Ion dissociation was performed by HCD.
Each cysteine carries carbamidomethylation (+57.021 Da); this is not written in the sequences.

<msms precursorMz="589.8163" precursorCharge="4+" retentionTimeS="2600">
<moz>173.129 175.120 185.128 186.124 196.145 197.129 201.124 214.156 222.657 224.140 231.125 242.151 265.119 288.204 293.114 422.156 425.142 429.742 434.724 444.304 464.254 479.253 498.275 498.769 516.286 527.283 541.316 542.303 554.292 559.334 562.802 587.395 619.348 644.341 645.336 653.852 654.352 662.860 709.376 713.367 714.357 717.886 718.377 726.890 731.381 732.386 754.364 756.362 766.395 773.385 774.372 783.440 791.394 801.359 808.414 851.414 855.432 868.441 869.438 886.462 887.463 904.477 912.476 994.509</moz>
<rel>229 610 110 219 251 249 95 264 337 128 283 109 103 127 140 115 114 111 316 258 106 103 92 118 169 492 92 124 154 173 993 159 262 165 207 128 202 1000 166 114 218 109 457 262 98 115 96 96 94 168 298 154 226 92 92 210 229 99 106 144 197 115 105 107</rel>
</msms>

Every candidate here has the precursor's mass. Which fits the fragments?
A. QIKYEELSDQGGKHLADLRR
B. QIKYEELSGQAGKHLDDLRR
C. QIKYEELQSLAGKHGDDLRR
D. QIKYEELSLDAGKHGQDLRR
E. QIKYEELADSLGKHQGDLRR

Choice C (QIKYEELQSLAGKHGDDLRR). The b and y ion matches total 10 for A, 10 for B, 17 for C, 10 for D and 10 for E.

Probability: 0.99
Peak annotations:
internal SL-CO	173.129
y1	175.120
internal LA	185.128
internal GK	186.124
internal SL	201.124
a2	214.156
y3++	222.657
b2-H2O	224.140
b2	242.151
internal YE-CO	265.119
internal YE	293.114
internal YEE	422.156
internal HGDD	425.142
y7++	434.724
y3	444.304
y8++	498.769
b4-NH3	516.286
y9++	527.283
y4-NH3	542.303
y10-NH3++	554.292
y4	559.334
y10++	562.802
y11++	619.348
b5-H2O	644.341
y12-H2O++	653.852
y12-NH3++	654.352
y12++	662.860
y6-H2O	713.367
y6-NH3	714.357
y13-H2O++	717.886
y13-NH3++	718.377
y13++	726.890
y6	731.381
b6-H2O	773.385
b6-NH3	774.372
b6	791.394
y7-NH3	851.414
y7	868.441
y7 13C	869.438
b7-H2O	886.462
b7	904.477
y16++	912.476